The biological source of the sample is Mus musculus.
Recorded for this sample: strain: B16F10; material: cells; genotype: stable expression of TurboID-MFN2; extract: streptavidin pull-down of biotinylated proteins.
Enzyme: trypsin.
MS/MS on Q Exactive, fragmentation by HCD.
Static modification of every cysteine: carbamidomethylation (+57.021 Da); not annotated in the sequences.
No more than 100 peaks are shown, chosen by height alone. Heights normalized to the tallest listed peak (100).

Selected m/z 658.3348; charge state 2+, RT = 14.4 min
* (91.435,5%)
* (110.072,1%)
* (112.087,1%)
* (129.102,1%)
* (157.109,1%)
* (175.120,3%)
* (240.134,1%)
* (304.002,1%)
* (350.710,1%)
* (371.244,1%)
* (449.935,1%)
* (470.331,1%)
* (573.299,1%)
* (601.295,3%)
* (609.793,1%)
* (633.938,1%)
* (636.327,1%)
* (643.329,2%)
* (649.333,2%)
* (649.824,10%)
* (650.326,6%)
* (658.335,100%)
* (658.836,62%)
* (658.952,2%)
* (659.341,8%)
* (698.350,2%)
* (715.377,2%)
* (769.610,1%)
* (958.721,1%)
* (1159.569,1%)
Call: REESVPPSSTAR, probability 0.90
PTMs: none
Chemical formula: C53H90N18O21
Monoisotopic mass: 1314.6528 Da
Intensity explained: 91%
Cleavages seen: 4 of 11
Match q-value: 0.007
Measured neutral mass: 1314.655 Da
Order not shown by the fragments: E2-V5, P7-A11
Ion assignments:
  112.087 Imm-R-NH3
  157.109 y1-H2O
  175.120 y1
  573.299 a5
  601.295 b5
  649.333 precursor-H2O++
  649.824 precursor-NH3++
  650.326 precursor-NH3++ M+1
  658.335 precursor++
  658.836 precursor++ M+1
  659.341 precursor++ M+2
  698.350 b6
  715.377 y7
  1159.569 y11